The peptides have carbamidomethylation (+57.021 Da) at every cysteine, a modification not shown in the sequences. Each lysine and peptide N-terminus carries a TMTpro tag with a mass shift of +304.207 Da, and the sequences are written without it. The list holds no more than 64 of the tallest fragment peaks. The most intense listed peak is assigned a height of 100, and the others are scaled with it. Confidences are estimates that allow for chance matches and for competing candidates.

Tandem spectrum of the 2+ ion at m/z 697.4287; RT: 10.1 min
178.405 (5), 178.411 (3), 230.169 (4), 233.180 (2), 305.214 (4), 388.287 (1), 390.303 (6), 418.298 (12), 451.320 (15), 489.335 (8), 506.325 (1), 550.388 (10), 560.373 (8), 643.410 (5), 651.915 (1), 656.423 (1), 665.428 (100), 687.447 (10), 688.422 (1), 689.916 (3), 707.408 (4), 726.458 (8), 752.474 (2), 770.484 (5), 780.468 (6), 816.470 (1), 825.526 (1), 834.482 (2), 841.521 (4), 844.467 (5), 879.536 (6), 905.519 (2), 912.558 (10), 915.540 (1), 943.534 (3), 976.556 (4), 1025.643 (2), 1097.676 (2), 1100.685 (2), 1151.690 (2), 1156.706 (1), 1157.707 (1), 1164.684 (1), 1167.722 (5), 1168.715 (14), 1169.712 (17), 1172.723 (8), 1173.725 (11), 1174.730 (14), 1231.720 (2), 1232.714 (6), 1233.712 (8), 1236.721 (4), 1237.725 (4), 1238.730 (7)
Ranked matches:
1. IAAM[+15.9949]HVK - 99%
Molecular formula: C50[13C]14H110N12[15N]4O15S | Calculated mass: 1392.8408 Da | Error: +1.4 ppm | Matched intensity: 62% | Bonds covered: 6 of 6 | Organism: Homo sapiens | Precursor neutral mass: 1392.843 Da | Residues the ladder does not order: none
Peak identities:
178.405 5 unknown
178.411 3 unknown
230.169 4 unknown
233.180 2 unknown
305.214 4 tag ion
388.287 1 unknown
390.303 6 a1
418.298 12 b1
451.320 15 y1
489.335 8 b2
506.325 1 unknown
550.388 10 y2
560.373 8 b3
643.410 5 b4-CH4SO
651.915 1 unknown
656.423 1 unknown
665.428 100 precursor-CH4SO++
687.447 10 y3
688.422 1 precursor-H2O++
689.916 3 unknown
707.408 4 b4
726.458 8 unknown
752.474 2 unknown
770.484 5 y4-CH4SO
780.468 6 b5-CH4SO
816.470 1 y4-H2O
825.526 1 unknown
834.482 2 y4
841.521 4 y5-CH4SO
844.467 5 b5
879.536 6 b6-CH4SO
905.519 2 y5
912.558 10 y6-CH4SO
915.540 1 a6
943.534 3 b6
976.556 4 y6
1025.643 2 unknown
1097.676 2 unknown
1100.685 2 unknown
1151.690 2 unknown
1156.706 1 unknown
1157.707 1 unknown
1164.684 1 unknown
1167.722 5 unknown
1168.715 14 unknown
1169.712 17 unknown
1172.723 8 unknown
1173.725 11 unknown
1174.730 14 unknown
1231.720 2 unknown
1232.714 6 unknown
1233.712 8 unknown
1236.721 4 unknown
1237.725 4 unknown
1238.730 7 unknown

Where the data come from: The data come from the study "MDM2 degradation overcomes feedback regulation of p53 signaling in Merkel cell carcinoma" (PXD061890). The origin of the sample is Homo sapiens. The protein sample was treated with trypsin for digestion. Instrument: Orbitrap Fusion Lumos, HCD.